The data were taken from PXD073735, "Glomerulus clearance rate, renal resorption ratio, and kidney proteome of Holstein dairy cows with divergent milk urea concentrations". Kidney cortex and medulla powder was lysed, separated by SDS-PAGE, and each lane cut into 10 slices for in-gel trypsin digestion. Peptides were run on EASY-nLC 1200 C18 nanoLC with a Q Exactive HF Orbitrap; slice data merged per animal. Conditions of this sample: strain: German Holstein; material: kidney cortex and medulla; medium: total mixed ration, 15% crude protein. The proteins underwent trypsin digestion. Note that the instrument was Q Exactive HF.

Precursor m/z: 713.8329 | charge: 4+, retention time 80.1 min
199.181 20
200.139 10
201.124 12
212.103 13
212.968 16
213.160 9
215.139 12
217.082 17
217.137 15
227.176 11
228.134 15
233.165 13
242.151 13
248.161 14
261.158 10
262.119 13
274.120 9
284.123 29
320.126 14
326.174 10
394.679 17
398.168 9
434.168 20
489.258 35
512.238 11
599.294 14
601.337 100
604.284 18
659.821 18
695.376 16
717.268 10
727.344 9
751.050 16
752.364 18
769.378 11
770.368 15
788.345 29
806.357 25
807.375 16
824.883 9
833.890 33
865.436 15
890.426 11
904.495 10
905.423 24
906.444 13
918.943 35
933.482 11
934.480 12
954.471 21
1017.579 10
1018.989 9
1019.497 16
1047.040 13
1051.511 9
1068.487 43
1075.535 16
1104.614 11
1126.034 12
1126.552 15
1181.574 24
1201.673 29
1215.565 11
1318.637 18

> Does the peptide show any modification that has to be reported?
Yes, it bears oxidation on W20.

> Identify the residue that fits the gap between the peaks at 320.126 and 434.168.
The gap equals 114.042 and corresponds to asparagine (N), which has a residue mass of 114.043.

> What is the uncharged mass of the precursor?
By the relation M = (m/z − 1.00728) × 4, M is 2851.302 Da.

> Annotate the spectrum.
489.258: y3 | 604.284: y4 | 806.357: y5 | 905.423: y6 | 1068.487: y7 | 1181.574: y8 | 1318.637: y9 | 659.821: y9^2 | 752.364: y11^2 | 833.890: y12^2 | 890.426: y13^2 | 918.943: y14^2 | 954.471: y15^2 | 1018.989: y16^2 | 1126.034: y18^2 | 320.126: b3 | 434.168: b4 | 788.345: y5-H2O | 394.679: y5-H2O^2 | 824.883: y12-H2O^2 | 242.151: int AGL | 284.123: int PAD | 398.168: int NPAD | 512.238: int PADVE | 1019.497: y16^2 iso1

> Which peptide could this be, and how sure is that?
{"DGFNPADVEAGLYGQHLYVW[+15.9949]DWQR": 0.90}

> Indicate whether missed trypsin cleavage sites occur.
No missed sites.

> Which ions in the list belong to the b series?
b3 and b4.

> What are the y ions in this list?
y3, y4, y5, y6, y7, y8, y9, y11, y12, y13, y14, y15, y16 and y18.